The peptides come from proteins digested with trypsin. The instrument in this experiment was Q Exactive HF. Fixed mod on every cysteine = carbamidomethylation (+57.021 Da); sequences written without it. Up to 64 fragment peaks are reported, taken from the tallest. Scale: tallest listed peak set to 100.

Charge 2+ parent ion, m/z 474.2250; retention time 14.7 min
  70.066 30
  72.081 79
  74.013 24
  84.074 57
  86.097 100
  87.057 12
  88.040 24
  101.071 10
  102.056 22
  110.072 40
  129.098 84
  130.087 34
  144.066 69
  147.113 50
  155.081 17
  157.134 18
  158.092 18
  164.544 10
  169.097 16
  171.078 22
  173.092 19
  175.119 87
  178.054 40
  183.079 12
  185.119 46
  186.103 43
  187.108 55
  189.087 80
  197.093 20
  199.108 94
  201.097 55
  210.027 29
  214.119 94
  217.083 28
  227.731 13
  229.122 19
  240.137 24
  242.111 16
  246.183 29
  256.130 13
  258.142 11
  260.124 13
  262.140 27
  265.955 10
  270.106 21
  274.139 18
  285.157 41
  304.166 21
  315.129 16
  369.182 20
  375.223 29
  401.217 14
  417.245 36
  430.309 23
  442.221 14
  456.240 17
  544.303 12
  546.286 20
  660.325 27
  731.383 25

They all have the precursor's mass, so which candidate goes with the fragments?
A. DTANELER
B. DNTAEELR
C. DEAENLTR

Option A: DTANELER. A count of matched b and y ions gives 7 for A, 3 for B and 1 for C.

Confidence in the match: secure, 99%
Fragment assignments: L/I immonium = 86.097 | a1 = 88.040 | E immonium = 102.056 | y1-NH3 = 158.092 | y1 = 175.119 | a2 = 189.087 | b2 = 217.083 | a3 = 260.124 | b3-H2O = 270.106 | y2 = 304.166 | internal ANE = 315.129 | y3 = 417.245 | y4 = 546.286 | y5 = 660.325 | y6 = 731.383